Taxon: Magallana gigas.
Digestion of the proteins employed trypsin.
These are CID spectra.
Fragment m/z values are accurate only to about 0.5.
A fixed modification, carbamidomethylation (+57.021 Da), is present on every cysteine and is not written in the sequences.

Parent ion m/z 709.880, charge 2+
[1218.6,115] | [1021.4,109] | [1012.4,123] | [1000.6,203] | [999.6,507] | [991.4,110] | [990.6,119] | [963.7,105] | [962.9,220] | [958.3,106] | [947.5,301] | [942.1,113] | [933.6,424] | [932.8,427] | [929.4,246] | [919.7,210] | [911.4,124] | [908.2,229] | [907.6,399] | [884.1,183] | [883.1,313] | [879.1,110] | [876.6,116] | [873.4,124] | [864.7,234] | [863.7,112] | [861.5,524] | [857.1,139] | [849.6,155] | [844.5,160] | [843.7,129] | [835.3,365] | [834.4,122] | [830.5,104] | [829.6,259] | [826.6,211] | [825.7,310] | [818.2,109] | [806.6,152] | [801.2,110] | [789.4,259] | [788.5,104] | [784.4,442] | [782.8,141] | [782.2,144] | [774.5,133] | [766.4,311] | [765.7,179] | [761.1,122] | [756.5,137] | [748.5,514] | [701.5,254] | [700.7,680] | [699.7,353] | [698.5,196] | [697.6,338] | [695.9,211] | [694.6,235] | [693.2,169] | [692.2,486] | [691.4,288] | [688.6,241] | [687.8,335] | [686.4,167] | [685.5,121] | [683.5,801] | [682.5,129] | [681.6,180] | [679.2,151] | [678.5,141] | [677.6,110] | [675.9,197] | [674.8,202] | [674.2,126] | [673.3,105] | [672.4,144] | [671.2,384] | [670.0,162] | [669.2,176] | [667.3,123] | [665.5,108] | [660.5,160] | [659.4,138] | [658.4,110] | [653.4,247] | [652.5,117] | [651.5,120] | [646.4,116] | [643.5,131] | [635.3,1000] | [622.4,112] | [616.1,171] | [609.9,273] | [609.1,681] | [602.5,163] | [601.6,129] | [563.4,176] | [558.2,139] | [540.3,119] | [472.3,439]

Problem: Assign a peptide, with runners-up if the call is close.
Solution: TVDEIIIYPAER (confidence 99%)

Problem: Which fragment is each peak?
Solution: {"472.3": "y4", "540.3": "b5-H2O", "558.2": "b5", "635.3": "y5", "653.4": "b6-H2O", "671.2": "b6", "672.4": "b6 M+1", "700.7": "precursor-H2O^2", "748.5": "y6", "766.4": "b7-H2O", "784.4": "b7", "861.5": "y7", "947.5": "b8", "1218.6": "y10"}

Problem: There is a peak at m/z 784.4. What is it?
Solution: That peak, m/z 784.4, is b7: the first 7 residues (TVDEIII), charge 1+.